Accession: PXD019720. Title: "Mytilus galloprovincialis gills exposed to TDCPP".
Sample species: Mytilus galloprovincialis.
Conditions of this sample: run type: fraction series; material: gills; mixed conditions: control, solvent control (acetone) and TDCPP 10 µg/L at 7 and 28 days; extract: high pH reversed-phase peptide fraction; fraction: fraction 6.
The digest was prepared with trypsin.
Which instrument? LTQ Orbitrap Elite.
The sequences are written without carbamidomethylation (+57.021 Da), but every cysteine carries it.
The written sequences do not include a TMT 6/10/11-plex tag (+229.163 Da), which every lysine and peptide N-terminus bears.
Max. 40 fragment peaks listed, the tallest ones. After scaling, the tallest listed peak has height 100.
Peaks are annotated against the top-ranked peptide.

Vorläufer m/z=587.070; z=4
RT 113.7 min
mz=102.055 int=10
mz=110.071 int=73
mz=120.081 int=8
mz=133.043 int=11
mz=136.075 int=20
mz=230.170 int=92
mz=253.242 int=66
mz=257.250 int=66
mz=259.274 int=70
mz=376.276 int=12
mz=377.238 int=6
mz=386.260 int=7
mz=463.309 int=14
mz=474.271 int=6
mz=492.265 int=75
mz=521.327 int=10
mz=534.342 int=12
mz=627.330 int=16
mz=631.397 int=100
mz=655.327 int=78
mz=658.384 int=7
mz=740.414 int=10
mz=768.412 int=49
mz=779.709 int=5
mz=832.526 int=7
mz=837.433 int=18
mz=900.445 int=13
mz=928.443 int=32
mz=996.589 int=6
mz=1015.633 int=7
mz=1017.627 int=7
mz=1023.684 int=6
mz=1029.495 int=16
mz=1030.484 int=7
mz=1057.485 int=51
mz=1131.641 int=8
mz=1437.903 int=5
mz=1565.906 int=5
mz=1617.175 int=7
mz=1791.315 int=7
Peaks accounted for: 376.276: y1+ +K; 463.309: y2+ +S; 534.342: y3+ +A; 631.397: y4+ +P; 377.238: b1+ +F; 492.265: b2+ +D; 655.327: b3+ +Y; 768.412: b4+ +L; 928.443: b5+ +C; 1057.485: b6+ +E; 627.330: a3+; 740.414: a4+; 900.445: a5+; 1029.495: a6+; 521.327: internal-YK; 658.384: internal-HYK; 102.055: imm(E); 110.071: imm(H); 120.081: imm(F); 133.043: imm(C(cam)); 136.075: imm(Y); 230.170: cleaved tag
Top hit: FDYLCEHYKPASK (99%)
Calculated monoisotopic mass: 2344.2494 Da; Explained intensity: 70%; Cleavages seen: 10 of 12; Taxon: Mytilus galloprovincialis; Neutral mass: 2344.251 Da; Residues the ladder does not order: H7-K9